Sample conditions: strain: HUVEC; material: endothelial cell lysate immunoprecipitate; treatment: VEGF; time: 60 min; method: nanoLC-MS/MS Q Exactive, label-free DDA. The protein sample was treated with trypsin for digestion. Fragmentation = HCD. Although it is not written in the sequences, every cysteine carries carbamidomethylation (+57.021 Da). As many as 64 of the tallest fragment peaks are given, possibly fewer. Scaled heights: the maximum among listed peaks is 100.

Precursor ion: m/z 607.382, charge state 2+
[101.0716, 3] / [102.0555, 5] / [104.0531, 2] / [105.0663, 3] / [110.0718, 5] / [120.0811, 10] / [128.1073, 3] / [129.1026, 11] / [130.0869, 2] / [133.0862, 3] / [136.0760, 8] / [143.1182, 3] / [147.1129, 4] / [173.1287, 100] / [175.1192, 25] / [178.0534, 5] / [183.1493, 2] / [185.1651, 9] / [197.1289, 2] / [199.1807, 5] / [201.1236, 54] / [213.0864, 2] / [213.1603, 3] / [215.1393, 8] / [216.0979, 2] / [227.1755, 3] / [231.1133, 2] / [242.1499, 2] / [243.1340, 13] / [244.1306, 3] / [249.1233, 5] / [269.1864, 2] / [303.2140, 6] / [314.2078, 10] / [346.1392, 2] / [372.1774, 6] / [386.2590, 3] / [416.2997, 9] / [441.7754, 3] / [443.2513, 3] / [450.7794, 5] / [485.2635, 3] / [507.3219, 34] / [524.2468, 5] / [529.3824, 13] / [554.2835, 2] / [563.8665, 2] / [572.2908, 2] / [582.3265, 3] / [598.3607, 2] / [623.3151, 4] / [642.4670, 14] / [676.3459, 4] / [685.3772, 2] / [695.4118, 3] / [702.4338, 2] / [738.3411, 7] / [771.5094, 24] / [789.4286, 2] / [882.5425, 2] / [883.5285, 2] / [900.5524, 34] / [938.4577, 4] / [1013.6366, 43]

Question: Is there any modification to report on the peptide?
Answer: No reportable modification.

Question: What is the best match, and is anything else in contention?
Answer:
1. SILEELLLKR, confident

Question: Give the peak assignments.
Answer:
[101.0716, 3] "n/a" / [102.0555, 5] "immonium E" / [104.0531, 2] "n/a" / [105.0663, 3] "n/a" / [110.0718, 5] "n/a" / [120.0811, 10] "n/a" / [128.1073, 3] "n/a" / [129.1026, 11] "n/a" / [130.0869, 2] "n/a" / [133.0862, 3] "n/a" / [136.0760, 8] "n/a" / [143.1182, 3] "n/a" / [147.1129, 4] "n/a" / [173.1287, 100] "a2" / [175.1192, 25] "y1" / [178.0534, 5] "n/a" / [183.1493, 2] "n/a" / [185.1651, 9] "n/a" / [197.1289, 2] "n/a" / [199.1807, 5] "int(IL-CO)" / [201.1236, 54] "b2" / [213.0864, 2] "n/a" / [213.1603, 3] "n/a" / [215.1393, 8] "int(LE-CO)" / [216.0979, 2] "n/a" / [227.1755, 3] "int(IL)" / [231.1133, 2] "n/a" / [242.1499, 2] "n/a" / [243.1340, 13] "int(LE)" / [244.1306, 3] "n/a" / [249.1233, 5] "n/a" / [269.1864, 2] "n/a" / [303.2140, 6] "y2" / [314.2078, 10] "b3" / [346.1392, 2] "n/a" / [372.1774, 6] "int(LEE)" / [386.2590, 3] "y6²⁺" / [416.2997, 9] "y3" / [441.7754, 3] "y7-H2O²⁺" / [443.2513, 3] "b4" / [450.7794, 5] "y7²⁺" / [485.2635, 3] "int(ILEE)" / [507.3219, 34] "y8²⁺" / [524.2468, 5] "n/a" / [529.3824, 13] "y4" / [554.2835, 2] "b5-H2O" / [563.8665, 2] "y9²⁺" / [572.2908, 2] "b5" / [582.3265, 3] "n/a" / [598.3607, 2] "n/a" / [623.3151, 4] "n/a" / [642.4670, 14] "y5" / [676.3459, 4] "n/a" / [685.3772, 2] "b6" / [695.4118, 3] "n/a" / [702.4338, 2] "n/a" / [738.3411, 7] "n/a" / [771.5094, 24] "y6" / [789.4286, 2] "n/a" / [882.5425, 2] "y7-H2O" / [883.5285, 2] "y7-NH3" / [900.5524, 34] "y7" / [938.4577, 4] "n/a" / [1013.6366, 43] "y8"

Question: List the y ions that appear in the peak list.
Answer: y1, y2, y3, y4, y5, y6, y7, y8 and y9.